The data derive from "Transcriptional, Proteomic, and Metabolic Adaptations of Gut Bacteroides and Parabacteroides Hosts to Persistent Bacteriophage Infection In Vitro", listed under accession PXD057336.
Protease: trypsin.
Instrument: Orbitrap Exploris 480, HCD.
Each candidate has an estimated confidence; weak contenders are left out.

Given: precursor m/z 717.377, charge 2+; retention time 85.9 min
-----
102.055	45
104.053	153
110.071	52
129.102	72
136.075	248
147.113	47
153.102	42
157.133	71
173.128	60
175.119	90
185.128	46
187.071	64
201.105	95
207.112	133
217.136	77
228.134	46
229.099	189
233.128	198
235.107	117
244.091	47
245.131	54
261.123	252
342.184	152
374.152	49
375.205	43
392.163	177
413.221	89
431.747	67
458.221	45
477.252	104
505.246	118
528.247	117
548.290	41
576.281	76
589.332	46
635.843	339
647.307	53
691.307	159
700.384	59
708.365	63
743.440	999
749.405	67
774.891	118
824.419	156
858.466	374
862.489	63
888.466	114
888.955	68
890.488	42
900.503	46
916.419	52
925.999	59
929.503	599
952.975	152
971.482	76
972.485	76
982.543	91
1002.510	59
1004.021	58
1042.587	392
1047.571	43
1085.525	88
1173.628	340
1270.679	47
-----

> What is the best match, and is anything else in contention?
YPMLADPTGVLTR
Est. probability: 99%

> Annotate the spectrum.
104.053 [Imm-M], 136.075 [Imm-Y], 157.133 [int. LA-28], 175.119 [y1], 185.128 [int. LA], 187.071 [int. AD], 201.105 [int. PM-28], 217.136 [int. ML-28], 229.099 [int. PM], 233.128 [a2], 245.131 [int. ML], 261.123 [b2], 342.184 [int. PML], 374.152 [b3-18], 392.163 [b3], 413.221 [int. PMLA], 477.252 [a4], 505.246 [b4], 528.247 [int. PMLAD], 548.290 [a5], 576.281 [b5], 635.843 [y12^2], 691.307 [b6], 708.365 [precursor-18^2], 743.440 [y7], 858.466 [y8], 929.503 [y9], 1042.587 [y10], 1173.628 [y11], 1270.679 [y12]